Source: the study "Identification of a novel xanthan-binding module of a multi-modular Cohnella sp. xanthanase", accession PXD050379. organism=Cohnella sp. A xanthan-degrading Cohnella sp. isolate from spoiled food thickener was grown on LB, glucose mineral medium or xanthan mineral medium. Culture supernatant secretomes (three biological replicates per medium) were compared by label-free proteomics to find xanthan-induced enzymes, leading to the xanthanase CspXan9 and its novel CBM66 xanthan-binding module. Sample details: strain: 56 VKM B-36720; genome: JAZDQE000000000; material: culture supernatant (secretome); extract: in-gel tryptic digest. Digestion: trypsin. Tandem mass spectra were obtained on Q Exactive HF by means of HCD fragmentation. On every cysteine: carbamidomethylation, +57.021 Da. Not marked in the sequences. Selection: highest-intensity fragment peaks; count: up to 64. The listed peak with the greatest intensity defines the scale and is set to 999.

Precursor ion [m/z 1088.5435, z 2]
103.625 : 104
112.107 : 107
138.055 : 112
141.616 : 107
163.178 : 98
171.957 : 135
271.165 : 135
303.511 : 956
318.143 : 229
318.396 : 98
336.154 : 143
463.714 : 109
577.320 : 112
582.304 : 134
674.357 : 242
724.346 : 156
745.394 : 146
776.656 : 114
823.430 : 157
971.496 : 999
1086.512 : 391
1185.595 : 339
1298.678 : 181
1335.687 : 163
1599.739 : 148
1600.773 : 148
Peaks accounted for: 318.143 [b3-H2O]; 336.154 [b3]; 577.320 [y4]; 674.357 [y5]; 745.394 [y6]; 971.496 [y8]; 1086.512 [y9]; 1185.595 [y10]; 1298.678 [y11]; 1599.739 [b14]
Peptide matches:
1. ATYLQDWLVDPEAPLAW[Dioxidation]R | 35%
Precursor neutral mass: 2175.072 Da